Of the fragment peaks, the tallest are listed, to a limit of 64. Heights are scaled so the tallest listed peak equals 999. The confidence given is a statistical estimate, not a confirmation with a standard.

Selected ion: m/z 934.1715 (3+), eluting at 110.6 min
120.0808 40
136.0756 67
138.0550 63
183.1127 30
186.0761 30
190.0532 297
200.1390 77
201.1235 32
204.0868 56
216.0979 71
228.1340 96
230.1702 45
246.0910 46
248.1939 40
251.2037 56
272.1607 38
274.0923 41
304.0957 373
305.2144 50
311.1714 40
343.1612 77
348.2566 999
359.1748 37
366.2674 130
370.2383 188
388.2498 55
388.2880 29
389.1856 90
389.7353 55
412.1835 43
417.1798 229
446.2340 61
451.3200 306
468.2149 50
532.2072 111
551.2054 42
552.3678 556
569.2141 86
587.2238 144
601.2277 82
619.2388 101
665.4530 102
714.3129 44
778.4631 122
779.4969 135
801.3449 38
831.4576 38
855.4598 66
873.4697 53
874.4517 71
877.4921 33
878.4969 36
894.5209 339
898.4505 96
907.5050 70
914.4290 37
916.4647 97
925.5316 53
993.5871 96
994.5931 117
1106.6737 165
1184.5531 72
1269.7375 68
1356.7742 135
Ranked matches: {"(ac)-M(ox)NLDSLSLALSQISYLVDNLTK(tmtpro)": "high, 99%"}
Mods: acetylation on the N-terminus, oxidation on M1 and a TMTpro tag on K22 | Chemical formula: C117[13C]7H207N27[15N]2O41S | Explained intensity: 56% | Backbone bonds with an ion: 14 of 21 | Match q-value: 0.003
Fragment annotation:
mz,ion
552.3678,y2
304.0957,b2
894.5209,y5
451.3200,y1
190.0532,b1
417.1798,b3
1106.6737,y7
1356.7742,y9
779.4969,y4
994.5931,y6 isotope
532.2072,b4
665.4530,y3
619.2388,b5
993.5871,y6
228.1340,internal NL
389.1856,a3
601.2277,b5-H2O
200.1390,internal NL-CO
343.1612,internal NLD
216.0979,internal SQ
1269.7375,y8
136.0756,imm Y
305.2144,cleaved tag
714.3129,b6-H2O
272.1607,internal SLA
801.3449,b7-H2O
914.4290,b8-H2O
878.4969,y5-NH3 isotope
877.4921,y5-NH3
201.1235,internal SL
183.1127,internal SL-H2O

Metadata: The material is from Rattus norvegicus. The sample: material: hippocampus; time: young adult (8 weeks old at start); tmt mix: ethanol gavage and water gavage rats; fraction: 18. The proteins were cleaved with trypsin. Data were collected on Q Exactive HF.